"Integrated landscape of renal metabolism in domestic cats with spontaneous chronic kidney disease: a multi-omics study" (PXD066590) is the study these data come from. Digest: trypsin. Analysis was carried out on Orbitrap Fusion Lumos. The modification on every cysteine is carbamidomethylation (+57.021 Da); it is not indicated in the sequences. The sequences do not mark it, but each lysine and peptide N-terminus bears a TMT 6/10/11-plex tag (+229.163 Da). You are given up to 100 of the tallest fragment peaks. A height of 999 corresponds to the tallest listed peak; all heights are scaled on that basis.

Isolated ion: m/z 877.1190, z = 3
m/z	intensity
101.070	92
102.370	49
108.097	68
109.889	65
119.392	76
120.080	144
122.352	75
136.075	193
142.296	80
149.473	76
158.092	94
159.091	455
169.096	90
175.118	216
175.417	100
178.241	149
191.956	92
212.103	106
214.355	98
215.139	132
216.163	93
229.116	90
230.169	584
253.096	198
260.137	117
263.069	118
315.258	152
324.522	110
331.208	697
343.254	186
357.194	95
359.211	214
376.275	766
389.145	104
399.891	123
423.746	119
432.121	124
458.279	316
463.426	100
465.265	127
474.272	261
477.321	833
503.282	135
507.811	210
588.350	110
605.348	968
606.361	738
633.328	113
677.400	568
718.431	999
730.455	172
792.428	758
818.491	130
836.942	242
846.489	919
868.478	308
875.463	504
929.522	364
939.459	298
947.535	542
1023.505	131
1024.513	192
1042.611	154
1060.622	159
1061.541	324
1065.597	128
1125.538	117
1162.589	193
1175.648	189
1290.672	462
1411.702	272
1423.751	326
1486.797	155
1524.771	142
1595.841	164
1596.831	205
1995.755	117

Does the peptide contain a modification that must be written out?
Yes, the following: oxidation on M13.

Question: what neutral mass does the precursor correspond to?
2628.335 Da, the result of (m/z minus 1.00728) times 3.

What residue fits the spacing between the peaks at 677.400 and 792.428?
The step is 115.028; aspartate (D) has residue mass 115.027 and matches it.

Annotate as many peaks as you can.
376.275 y1
477.321 y2
606.361 y3
677.400 y4
792.428 y5
939.459 y6
1125.538 y7
359.211 b1
458.279 b2
605.348 b3
718.431 b4
846.489 b5
947.535 b6
1060.622 b7
1175.648 b8
1290.672 b9
588.350 y3-H2O
875.463 y6-CH4SO
1061.541 y7-CH4SO
1162.589 y8-CH4SO
929.522 b6-H2O
1042.611 b7-H2O
1486.797 b11-H2O
818.491 a5
215.139 int. TL
229.116 int. LD
263.069 int. M[+15.9949]D
101.070 Q immonium
120.080 F immonium
159.091 W immonium
230.169 intact tag

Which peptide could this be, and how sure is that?
1. EVFIQTLDDLTWM[+15.9949]DAETK: 99%